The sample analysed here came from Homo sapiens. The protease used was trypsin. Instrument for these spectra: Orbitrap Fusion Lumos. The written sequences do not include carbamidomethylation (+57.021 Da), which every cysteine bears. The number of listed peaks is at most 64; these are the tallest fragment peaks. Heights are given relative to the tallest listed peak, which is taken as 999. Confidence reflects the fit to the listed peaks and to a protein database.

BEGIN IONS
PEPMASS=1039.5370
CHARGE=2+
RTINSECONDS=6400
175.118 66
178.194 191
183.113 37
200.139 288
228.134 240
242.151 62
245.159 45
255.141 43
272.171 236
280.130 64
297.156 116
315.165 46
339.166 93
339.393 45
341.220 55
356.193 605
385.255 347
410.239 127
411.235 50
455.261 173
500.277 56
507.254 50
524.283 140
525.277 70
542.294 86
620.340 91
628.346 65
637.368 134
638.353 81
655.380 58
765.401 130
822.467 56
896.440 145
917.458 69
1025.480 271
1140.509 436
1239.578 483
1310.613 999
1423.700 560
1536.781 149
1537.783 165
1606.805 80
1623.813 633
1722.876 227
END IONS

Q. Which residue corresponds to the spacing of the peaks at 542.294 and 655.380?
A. The gap is 113.086, which matches leucine or isoleucine (L/I), residue mass 113.084.

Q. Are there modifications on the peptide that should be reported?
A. Negative.

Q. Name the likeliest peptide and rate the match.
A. NLQVSLLAVDEMHQDLPR (high, 99%)

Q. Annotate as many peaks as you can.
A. 175.12 [y(1)], 200.14 [a(2)], 228.13 [b(2)], 242.15 [LQ internal], 255.14 [y(2)-NH3], 272.17 [y(2)], 297.16 [QVS-H2O internal], 315.17 [QVS internal], 339.17 [b(3)-NH3], 341.22 [LQV internal], 356.19 [b(3)], 385.26 [y(3)], 455.26 [b(4)], 500.28 [y(4)], 524.28 [b(5)-H2O], 542.29 [b(5)], 628.35 [y(5)], 637.37 [b(6)-H2O], 638.35 [b(6)-NH3], 655.38 [b(6)], 765.40 [y(6)], 822.47 [b(8)-NH3], 896.44 [y(7)], 917.46 [y(16)-NH3++], 1025.48 [y(8)], 1140.51 [y(9)], 1239.58 [y(10)], 1310.61 [y(11)], 1423.70 [y(12)], 1536.78 [y(13)], 1537.78 [y(13) isotope], 1623.81 [y(14)], 1722.88 [y(15)]